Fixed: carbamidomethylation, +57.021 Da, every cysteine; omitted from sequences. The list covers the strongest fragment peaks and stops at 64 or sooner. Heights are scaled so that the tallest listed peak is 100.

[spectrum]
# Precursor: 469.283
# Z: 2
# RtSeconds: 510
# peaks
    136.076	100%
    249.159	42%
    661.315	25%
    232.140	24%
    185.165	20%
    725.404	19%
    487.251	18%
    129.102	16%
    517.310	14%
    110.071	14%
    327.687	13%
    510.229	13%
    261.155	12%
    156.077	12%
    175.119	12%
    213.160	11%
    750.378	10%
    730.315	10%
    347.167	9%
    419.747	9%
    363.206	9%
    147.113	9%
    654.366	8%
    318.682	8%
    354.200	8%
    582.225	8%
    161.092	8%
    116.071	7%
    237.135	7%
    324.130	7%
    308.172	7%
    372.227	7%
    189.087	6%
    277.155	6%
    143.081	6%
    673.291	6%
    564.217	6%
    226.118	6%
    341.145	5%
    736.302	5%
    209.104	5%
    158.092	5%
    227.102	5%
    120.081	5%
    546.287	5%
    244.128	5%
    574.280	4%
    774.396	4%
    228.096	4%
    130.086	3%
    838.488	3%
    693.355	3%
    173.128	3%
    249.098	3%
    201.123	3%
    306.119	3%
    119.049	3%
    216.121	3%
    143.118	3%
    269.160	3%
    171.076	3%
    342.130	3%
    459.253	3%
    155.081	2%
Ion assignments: 175.119 = y(1); 517.310 = y(4); 654.366 = y(5); 327.687 = y(5)(2+); 725.404 = y(6); 363.206 = y(6)(2+); 838.488 = y(7); 419.747 = y(7)(2+); 213.160 = b(2); 158.092 = y(1)-17; 318.682 = y(5)-18(2+); 354.200 = y(6)-18(2+); 185.165 = a(2); 110.071 = Imm-H
Leading candidate: VLAHTQIR
Reliability: 99%
Mods: none
Calculated mass: 936.5505 Da
Bond coverage: 5 of 7
Neutral mass: 936.551 Da
Order taken from the database: T5-I7

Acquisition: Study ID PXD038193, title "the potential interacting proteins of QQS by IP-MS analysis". Sample organism: Arabidopsis thaliana. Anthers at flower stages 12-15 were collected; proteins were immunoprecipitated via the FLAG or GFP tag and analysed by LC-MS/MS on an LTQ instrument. The sample: material: anthers; time: flower stage 12-15; genotype: QQS overexpression (35S:QQS-Flag); extract: anti-FLAG immunoprecipitation. Proteins were digested with trypsin. Data were collected with HCD fragmentation on LTQ.